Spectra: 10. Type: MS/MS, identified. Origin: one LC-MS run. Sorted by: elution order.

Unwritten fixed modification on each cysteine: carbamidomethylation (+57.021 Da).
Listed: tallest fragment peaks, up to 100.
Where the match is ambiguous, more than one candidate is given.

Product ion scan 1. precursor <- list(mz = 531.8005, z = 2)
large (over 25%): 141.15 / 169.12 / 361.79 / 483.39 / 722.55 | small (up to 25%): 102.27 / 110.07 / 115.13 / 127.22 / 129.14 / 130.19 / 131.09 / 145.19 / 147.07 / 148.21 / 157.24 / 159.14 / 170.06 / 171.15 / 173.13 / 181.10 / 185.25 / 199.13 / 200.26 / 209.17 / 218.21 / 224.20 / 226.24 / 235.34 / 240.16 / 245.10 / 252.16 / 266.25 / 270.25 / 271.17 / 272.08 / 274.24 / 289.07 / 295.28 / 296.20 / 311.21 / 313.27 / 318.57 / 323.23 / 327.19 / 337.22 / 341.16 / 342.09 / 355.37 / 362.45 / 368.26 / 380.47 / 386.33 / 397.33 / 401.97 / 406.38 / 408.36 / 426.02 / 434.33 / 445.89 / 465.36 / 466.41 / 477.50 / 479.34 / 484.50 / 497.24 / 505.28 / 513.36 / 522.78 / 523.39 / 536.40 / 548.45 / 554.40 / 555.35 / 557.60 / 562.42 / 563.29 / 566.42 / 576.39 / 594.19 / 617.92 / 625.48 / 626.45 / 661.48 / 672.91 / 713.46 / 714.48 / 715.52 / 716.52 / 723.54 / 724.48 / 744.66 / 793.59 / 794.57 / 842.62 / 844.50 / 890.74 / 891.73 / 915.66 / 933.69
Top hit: ATPAPAAPPAAK 99%
Peak assignments: 722.55 is y8 | 361.79 is y8++ | 483.39 is y5 | 554.40 is y6 | 625.48 is y7 | 445.89 is y10++ | 890.74 is y10 | 723.54 is y8 13C | 252.16 is b3-H2O | 793.59 is y9 | 173.13 is b2 | 145.19 is a2 | 341.16 is b4 | 270.25 is b3 | 147.07 is y1 | 484.50 is y5 13C | 129.14 is y1-H2O | 218.21 is y2 | 465.36 is y5-H2O | 397.33 is y9++ | 891.73 is y10 13C | 386.33 is y4 | 555.35 is y6 13C | 794.57 is y9 13C | 626.45 is y7 13C | 466.41 is y5-H2O 13C

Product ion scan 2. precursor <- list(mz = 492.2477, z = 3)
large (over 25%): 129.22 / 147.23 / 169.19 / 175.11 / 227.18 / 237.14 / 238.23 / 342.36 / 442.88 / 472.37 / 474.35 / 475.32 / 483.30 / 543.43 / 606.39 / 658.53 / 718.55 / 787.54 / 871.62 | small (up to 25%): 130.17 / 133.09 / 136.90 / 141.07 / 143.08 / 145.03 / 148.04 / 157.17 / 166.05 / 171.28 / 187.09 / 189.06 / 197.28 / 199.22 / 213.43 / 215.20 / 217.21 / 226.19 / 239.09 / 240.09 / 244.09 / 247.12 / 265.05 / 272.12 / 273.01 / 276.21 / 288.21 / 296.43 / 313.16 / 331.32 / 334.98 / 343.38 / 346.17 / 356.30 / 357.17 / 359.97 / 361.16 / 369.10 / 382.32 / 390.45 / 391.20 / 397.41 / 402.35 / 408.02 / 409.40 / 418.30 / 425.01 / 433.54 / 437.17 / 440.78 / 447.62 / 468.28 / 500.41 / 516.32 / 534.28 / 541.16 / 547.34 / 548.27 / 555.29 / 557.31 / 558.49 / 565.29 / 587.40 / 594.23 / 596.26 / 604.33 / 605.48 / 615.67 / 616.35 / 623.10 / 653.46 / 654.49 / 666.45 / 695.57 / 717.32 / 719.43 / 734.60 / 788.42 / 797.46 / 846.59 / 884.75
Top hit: GSTDDKGQAFAHLK 90%
Peak assignments: 129.22 is y1-H2O | 871.62 is y8 | 147.23 is y1 | 615.67 is y11++ or y5 | 468.28 is y4 | 331.32 is b7++ | 604.33 is b6 | 397.41 is y3 | 361.16 is b4 | 145.03 is b2 | 500.41 is y9++ | 408.02 is y7++

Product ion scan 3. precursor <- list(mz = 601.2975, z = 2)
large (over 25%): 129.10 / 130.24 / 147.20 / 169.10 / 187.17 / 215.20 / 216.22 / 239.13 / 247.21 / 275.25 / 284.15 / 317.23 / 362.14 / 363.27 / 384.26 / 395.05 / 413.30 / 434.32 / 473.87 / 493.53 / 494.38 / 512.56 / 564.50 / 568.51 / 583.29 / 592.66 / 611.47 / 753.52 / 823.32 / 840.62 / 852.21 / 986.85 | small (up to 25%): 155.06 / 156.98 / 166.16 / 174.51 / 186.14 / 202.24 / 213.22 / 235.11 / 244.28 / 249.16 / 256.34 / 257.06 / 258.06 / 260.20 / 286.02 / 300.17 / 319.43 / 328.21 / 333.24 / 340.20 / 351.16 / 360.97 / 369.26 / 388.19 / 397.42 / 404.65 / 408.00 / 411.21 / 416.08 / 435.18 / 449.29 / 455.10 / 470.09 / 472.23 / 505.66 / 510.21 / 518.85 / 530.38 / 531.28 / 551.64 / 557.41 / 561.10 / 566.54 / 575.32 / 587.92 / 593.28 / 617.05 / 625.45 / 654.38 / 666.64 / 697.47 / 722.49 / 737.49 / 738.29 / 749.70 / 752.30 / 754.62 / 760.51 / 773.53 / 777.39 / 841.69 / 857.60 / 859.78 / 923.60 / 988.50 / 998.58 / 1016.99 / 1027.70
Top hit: DVM[Oxidation]SQIVEHK 99%
Peak assignments: 840.62 is y7 | 187.17 is a2 | 284.15 is y2 | 362.14 is b3 | 215.20 is b2 | 512.56 is y4 | 147.20 is y1 | 129.10 is y1-H2O | 413.30 is y3 | 753.52 is y6 | 592.66 is precursor-H2O++ | 625.45 is y5 | 841.69 is y7 13C | 449.29 is b4

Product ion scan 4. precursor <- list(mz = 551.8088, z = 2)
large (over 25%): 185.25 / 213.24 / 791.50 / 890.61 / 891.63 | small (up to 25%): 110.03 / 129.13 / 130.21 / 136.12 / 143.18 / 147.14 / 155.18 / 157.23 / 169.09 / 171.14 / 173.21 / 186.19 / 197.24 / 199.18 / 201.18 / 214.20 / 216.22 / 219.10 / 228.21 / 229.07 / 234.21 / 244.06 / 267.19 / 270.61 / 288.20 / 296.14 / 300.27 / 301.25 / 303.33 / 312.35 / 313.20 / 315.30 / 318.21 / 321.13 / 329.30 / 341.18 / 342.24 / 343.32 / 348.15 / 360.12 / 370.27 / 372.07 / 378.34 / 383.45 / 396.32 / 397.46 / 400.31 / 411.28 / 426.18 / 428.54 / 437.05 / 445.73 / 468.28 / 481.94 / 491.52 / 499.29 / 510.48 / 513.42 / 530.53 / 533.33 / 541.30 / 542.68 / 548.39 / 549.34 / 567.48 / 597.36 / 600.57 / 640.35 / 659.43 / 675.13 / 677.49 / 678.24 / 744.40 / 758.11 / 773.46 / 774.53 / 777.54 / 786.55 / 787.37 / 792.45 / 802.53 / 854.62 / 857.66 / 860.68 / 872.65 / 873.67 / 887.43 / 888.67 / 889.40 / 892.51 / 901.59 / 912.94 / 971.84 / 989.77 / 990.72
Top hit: IVVNEGLGSSK 99%
Peak assignments: 890.61 is y9 | 185.25 is a2 | 213.24 is b2 | 791.50 is y8 | 891.63 is y9 13C | 548.39 is y6 | 677.49 is y7 | 378.34 is y4 | 792.45 is y8 13C | 989.77 is y10 | 659.43 is y7-H2O | 312.35 is b3 | 234.21 is y2 | 990.72 is y10 13C | 549.34 is y6 13C | 216.22 is y2-H2O | 147.14 is y1 | 773.46 is y8-H2O

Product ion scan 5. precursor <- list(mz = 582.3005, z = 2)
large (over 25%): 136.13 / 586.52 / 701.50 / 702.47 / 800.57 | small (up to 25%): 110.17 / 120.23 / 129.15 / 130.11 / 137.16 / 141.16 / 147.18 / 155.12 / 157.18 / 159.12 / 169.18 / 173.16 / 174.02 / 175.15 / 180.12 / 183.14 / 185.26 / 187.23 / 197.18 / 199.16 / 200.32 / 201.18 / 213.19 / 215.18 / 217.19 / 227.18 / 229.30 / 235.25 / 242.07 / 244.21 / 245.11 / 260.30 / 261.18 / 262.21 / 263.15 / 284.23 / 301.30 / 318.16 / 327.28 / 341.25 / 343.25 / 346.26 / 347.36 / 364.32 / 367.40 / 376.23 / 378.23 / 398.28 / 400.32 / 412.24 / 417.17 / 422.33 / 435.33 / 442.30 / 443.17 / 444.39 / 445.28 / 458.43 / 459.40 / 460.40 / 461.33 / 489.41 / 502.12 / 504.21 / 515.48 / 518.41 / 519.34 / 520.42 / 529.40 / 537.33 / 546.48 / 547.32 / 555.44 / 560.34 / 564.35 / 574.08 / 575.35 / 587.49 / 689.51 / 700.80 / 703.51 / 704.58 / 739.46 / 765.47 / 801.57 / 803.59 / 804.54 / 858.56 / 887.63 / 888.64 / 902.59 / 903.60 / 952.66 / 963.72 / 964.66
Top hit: EAYVDAGPTLK 99%
Peak assignments: 701.50 is y7 | 136.13 is Y immonium | 800.57 is y8 | 586.52 is y6 | 702.47 is y7 13C | 173.16 is a2 | 515.48 is y5 | 201.18 is b2 | 963.72 is y9 | 346.26 is b3-H2O | 458.43 is y4 | 183.14 is b2-H2O | 803.59 is b8 | 147.18 is y1 | 801.57 is y8 13C | 587.49 is y6 13C | 130.11 is y1-NH3 | 364.32 is b3 | 129.15 is y1-H2O | 260.30 is y2 | 964.66 is y9 13C | 560.34 is b5-H2O | 445.28 is b4-H2O | 459.40 is y4 13C | 435.33 is a4

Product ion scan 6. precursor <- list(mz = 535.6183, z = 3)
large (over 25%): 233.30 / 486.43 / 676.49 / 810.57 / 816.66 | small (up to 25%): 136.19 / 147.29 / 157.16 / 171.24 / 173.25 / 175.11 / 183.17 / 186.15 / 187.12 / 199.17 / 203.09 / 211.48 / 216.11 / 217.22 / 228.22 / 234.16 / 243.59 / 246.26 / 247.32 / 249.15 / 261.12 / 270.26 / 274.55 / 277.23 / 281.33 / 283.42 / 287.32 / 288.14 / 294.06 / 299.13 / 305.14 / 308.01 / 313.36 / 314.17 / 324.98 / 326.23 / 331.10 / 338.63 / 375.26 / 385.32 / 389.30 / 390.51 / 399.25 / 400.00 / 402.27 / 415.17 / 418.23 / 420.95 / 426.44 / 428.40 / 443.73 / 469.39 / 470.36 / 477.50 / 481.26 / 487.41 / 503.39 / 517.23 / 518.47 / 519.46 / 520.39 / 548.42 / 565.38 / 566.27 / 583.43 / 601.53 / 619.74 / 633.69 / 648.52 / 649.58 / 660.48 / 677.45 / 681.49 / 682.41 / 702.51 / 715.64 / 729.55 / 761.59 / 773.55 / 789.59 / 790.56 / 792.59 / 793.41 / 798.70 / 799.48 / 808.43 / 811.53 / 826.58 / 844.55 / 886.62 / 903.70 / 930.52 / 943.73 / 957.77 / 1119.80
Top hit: IRDYQLNTDPTLR 99%
Peak assignments: 486.43 is y4 | 676.49 is b5 | 816.66 is y7 | 702.51 is y6 | 789.59 is b6 | 601.53 is y5 | 903.70 is b7 | 799.48 is y7-NH3 | 175.11 is y1 | 677.45 is b5 13C | 487.41 is y4 13C | 136.19 is Y immonium | 548.42 is b4 | 385.32 is b3 | 648.52 is a5 | 790.56 is b6 13C | 389.30 is y3 | 469.39 is y4-NH3 | 1119.80 is b9 | 583.43 is y5-H2O

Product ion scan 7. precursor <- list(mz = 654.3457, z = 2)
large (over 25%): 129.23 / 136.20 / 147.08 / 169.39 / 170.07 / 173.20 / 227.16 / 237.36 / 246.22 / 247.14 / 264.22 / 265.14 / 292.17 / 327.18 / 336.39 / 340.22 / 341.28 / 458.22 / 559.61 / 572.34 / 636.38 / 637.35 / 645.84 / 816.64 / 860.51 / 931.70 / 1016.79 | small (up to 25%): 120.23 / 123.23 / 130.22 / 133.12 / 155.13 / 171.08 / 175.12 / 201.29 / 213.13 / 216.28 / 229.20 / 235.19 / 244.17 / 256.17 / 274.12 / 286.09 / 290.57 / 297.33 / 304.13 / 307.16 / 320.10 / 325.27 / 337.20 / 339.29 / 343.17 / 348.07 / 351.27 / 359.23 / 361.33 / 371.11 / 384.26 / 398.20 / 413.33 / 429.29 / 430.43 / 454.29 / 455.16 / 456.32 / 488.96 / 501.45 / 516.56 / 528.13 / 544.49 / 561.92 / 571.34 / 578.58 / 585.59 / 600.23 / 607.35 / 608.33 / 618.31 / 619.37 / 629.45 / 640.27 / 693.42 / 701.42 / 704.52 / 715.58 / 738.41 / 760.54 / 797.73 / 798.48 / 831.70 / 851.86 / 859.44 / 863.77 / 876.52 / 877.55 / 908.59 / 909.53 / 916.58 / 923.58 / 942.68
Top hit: QYSIDEAAALVK 98%
Peak assignments: 816.64 is y8 | 1016.79 is y10 | 264.22 is a2 | 147.08 is y1 | 860.51 is b8-H2O | 292.17 is b2 | 136.20 is Y immonium | 129.23 is y1-H2O | 246.22 is y2 | 572.34 is y6 | 341.28 is y3-H2O | 701.42 is y7 | 359.23 is y3 | 501.45 is y5 | 361.33 is b3-H2O | 351.27 is a3 or y7++ | 607.35 is b5 | 274.12 is b2-H2O

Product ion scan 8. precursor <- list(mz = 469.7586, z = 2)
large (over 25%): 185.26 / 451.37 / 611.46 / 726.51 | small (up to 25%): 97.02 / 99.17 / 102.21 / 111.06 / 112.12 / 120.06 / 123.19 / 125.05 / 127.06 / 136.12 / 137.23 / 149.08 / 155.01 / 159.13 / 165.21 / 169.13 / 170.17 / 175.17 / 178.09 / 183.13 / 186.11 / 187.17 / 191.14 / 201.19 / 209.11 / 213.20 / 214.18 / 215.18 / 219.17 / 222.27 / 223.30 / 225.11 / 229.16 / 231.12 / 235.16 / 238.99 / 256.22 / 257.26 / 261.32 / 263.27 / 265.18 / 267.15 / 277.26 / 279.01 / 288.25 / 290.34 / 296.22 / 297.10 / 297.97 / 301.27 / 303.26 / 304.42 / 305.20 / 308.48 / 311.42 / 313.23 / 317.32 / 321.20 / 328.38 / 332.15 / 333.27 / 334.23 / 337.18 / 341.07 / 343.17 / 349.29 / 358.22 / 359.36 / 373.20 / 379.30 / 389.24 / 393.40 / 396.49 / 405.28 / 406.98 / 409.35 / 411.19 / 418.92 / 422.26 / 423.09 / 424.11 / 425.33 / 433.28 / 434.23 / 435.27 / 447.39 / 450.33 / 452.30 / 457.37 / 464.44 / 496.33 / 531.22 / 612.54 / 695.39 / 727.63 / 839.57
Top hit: VIDFAAFR 99%
Peak assignments: 726.51 is y6 | 185.26 is a2 | 611.46 is y5 | 213.20 is b2 | 464.44 is y4 | 839.57 is y7 | 727.63 is y6 13C | 393.40 is y3 | 175.17 is y1 | 328.38 is b3 | 612.54 is y5 13C | 457.37 is b4-H2O

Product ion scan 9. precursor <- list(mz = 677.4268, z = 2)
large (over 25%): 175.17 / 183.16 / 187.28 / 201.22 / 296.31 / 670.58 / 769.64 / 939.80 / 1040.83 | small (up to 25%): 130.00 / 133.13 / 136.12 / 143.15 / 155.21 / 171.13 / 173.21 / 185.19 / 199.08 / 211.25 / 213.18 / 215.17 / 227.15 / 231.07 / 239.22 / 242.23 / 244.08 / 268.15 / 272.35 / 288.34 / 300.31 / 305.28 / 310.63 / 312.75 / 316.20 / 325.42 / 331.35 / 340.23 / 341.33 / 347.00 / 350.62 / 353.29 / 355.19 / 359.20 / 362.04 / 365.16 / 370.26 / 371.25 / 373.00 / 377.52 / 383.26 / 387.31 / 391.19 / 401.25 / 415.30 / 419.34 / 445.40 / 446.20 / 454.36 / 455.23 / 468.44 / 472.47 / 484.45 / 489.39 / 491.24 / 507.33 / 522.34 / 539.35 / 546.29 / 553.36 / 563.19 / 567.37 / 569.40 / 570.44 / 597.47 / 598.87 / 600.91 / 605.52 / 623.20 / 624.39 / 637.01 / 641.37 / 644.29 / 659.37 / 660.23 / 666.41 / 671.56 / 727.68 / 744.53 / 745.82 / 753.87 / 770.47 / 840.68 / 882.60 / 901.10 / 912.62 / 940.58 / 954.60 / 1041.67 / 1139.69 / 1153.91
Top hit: VTLTGIVPTALIR 99%
Peak assignments: 670.58 is y6 | 939.80 is y9 | 769.64 is y7 | 1040.83 is y10 | 183.16 is b2-H2O | 296.31 is b3-H2O | 201.22 is b2 | 175.17 is y1 | 173.21 is a2 | 1153.91 is y11 | 882.60 is b9 or y8 | 472.47 is y4 or b5 | 415.30 is b4 | 1041.67 is y10 13C | 770.47 is y7 13C | 671.56 is y6 13C | 387.31 is a4 | 288.34 is y2 | 401.25 is y3 | 454.36 is b5-H2O or y4-H2O

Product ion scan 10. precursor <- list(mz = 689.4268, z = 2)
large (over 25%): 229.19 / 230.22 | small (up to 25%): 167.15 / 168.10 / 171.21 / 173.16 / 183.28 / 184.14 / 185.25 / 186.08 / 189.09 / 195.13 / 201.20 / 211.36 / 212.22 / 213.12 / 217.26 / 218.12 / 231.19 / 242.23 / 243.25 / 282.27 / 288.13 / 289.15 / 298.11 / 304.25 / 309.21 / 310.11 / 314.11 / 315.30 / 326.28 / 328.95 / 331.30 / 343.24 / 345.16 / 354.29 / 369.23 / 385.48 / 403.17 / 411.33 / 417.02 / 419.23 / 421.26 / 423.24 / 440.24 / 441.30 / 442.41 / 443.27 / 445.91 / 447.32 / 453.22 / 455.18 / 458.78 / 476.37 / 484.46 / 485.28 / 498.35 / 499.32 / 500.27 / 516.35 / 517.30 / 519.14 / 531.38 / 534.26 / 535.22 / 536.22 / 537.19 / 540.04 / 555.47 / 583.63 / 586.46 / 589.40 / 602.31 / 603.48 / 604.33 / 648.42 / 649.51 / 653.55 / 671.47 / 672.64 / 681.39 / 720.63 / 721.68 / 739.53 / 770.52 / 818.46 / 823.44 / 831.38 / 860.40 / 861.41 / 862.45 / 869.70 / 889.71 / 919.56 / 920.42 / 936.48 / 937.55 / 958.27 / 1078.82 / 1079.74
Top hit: LSVPIEQLPILR 90%
Peak assignments: 1078.82 is y9 | 183.28 is b2-H2O | 540.04 is y9++ | 739.53 is y6 | 288.13 is y2 | 498.35 is y4 | 201.20 is b2 | 282.27 is b3-H2O | 1079.74 is y9 13C | 862.45 is b8-H2O | 173.16 is a2

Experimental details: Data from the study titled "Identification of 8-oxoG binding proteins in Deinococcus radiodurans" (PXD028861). The sample derives from Deinococcus radiodurans R1 = ATCC 13939 = DSM 20539. Conditions of this sample: strain: R1 (ATCC 13939); material: whole-cell lysate; genotype: wild type; treatment: 8-oxoG-modified RNA bait; medium: TGY; time: harvested at OD600 0.8; extract: RNA affinity pull-down eluate. enzyme=trypsin. The technique used to fragment the peptides was HCD. MS2 resolution: low (0.5 m/z tolerance).